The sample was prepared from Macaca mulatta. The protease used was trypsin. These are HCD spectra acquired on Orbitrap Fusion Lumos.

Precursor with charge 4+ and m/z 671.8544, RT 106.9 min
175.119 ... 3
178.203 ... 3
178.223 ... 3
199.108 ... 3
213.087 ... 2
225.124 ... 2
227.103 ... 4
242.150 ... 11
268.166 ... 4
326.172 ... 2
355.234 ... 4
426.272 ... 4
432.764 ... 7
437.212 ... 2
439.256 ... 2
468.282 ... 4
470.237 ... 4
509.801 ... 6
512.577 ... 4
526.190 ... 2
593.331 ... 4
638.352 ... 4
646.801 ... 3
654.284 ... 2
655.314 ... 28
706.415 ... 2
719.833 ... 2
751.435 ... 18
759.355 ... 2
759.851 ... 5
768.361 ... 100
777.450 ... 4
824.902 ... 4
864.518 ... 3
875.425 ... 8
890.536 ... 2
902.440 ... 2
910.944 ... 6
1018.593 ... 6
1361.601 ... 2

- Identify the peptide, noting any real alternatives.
  IQLAPDILATLPEPASPGHQSC[+57.0215]GRR (prob. 0.99)

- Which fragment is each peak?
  {"y(14)^2+": 768.361, "y(12)^2+": 655.314, "b(7)": 751.435, "b(2)": 242.150, "y(16)^2+": 875.425, "b(10)-H2O": 1018.593, "y(17)^2+": 910.944, "y(14)-NH3^2+": 759.851, "y(15)^2+": 824.902, "internal PE": 227.103, "b(4)": 426.272, "y(14)^3+": 512.577, "b(6)": 638.352, "b(3)": 355.234, "y(12)-NH3^2+": 646.801, "internal PE-CO": 199.108, "b(8)": 864.518, "y(1)": 175.119, "internal PDI": 326.172, "y(13)^2+": 719.833, "y(12)^3+": 437.212, "y(14)-H2O^2+": 759.355, "b(2)-NH3": 225.124, "y(17)-NH3^2+": 902.440, "internal PDIL": 439.256, "internal PD": 213.087}

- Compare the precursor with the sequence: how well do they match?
  Calculation gives m/z 671.8539, hence an error of +0.8 ppm.